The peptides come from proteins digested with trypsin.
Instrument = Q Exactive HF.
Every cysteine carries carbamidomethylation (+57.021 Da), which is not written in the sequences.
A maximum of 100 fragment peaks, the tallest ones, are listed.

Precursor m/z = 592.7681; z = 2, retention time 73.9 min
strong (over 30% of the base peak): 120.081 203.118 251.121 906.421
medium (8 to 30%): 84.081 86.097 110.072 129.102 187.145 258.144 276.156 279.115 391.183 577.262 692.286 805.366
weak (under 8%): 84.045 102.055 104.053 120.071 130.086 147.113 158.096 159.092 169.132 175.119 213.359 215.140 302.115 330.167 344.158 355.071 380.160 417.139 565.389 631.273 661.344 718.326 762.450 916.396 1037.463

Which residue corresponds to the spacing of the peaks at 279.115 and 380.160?
For a gap of 101.045, the match is threonine (T), with residue mass 101.048.

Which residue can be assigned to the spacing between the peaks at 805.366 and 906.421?
Gap 101.055: threonine (T), residue mass 101.048.

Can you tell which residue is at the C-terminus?
K, that is, lysine.

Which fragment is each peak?
147.113: y1, 276.156: y2, 391.183: y3, 577.262: y4, 692.286: y5, 805.366: y6, 906.421: y7, 1037.463: y8, 279.115: b2, 380.160: b3, 129.102: y1-H2O, 130.086: y1-NH3, 258.144: y2-H2O, 251.121: a2, 187.145: TL-CO internal, 215.140: TL internal, 302.115: DW internal, 330.167: TLD internal, 417.139: DWD internal, 84.045: E-H2O immonium, 84.081: K-NH3 immonium, 86.097: L/I immonium, 102.055: E immonium, 104.053: M immonium, 120.081: F immonium, 159.092: W immonium

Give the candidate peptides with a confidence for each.
FMTLDWDEK
Estimated confidence: secure, 99%
Alternatives: n/a

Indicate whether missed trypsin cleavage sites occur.
No missed cleavages.

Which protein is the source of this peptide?
Phosphoglucomutase, alpha-D-glucose phosphate-specific (DC432_05495, A0A2T7WSI5, Microbacterium testaceum), residues 269 to 277 (not unique: other genes encoding it, 5).

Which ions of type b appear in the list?
b2 and b3.